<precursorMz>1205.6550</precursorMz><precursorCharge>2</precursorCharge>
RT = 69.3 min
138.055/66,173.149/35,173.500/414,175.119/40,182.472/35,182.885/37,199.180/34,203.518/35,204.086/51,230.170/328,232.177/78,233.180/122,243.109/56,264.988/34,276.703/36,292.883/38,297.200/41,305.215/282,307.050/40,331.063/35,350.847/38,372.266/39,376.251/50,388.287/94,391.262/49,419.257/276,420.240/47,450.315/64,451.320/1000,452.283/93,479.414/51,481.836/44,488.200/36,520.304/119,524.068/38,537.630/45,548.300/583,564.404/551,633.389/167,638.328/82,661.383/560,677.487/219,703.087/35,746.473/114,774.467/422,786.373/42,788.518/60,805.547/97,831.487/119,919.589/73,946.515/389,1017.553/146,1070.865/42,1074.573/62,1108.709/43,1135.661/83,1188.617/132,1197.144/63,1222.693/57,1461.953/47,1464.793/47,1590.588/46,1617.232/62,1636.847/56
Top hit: (+304.21)-NELLGDAGNSSENQLIK(+304.21) (very strong)
PTMs: a TMTpro tag on the N-terminus and a TMTpro tag on K17 | Error: -1.7 ppm | Bonds covered: 15 of 16 | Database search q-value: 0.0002 | Source protein: Vesicle transport through interaction with t-SNAREs homolog 1A (Vti1a, Q9JI51) | Taxon: Rattus norvegicus | Residues the ladder does not order: S11-E12
Interpreted peaks: 451.320 -> y1, 548.300 -> b2, 661.383 -> b3, 564.404 -> y2, 774.467 -> b4, 946.515 -> b6, 305.215 -> intact tag, 419.257 -> b1, 677.487 -> y3, 633.389 -> a3, 1017.553 -> b7, 1188.617 -> b9, 520.304 -> a2, 831.487 -> b5, 746.473 -> a4, 805.547 -> y4, 1135.661 -> y7, 919.589 -> y5, 1197.144 -> precursor-NH3²⁺, 1074.573 -> b8, 788.518 -> y4-NH3, 1222.693 -> y8, 243.109 -> internal-NQ, 1636.847 -> y13, 391.262 -> a1, 1464.793 -> y11

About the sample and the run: The sample derives from Rattus norvegicus. Sample details: material: whole brain. Enzyme used for proteolysis: trypsin. Data were collected with HCD fragmentation on Orbitrap Fusion.